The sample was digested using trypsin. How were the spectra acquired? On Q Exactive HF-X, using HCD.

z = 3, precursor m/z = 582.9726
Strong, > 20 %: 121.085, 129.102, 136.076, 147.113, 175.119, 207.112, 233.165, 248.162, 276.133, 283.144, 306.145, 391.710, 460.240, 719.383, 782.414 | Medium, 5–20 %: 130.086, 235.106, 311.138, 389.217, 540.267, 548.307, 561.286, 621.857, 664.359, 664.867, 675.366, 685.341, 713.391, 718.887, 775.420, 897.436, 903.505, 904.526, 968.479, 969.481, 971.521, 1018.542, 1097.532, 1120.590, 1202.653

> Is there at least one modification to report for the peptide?
None.

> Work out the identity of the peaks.
147.113 -> y(1) +K; 248.162 -> y(2) +T; 460.240 -> y(4) +PD; 561.286 -> y(5) +T; 775.420 -> y(7) +TI; 903.505 -> y(8) +K; 1018.542 -> y(9) +D; 1202.653 -> y(11) +AL; 675.366 -> y(12)++ +F; 718.887 -> y(13)++ +S; 311.138 -> b(2) +FY; 129.102 -> y(1)-H2O; 130.086 -> y(1)-NH3; 283.144 -> a(2); 207.112 -> int. SF-CO; 235.106 -> int. SF; 306.145 -> int. SFA; 136.076 -> Imm-Y; 719.383 -> y(13)++ isotope

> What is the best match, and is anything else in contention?
1. FYSFALDKTITPDTK - 0.99
Another precursor seems to contribute: LFQFLQADPHNSLSK, 3+, precursor 582.31. Ions: 389.217 -> b(3); 548.307 -> y(5); 782.414 -> y(7); 897.436 -> y(8); 968.479 -> y(9)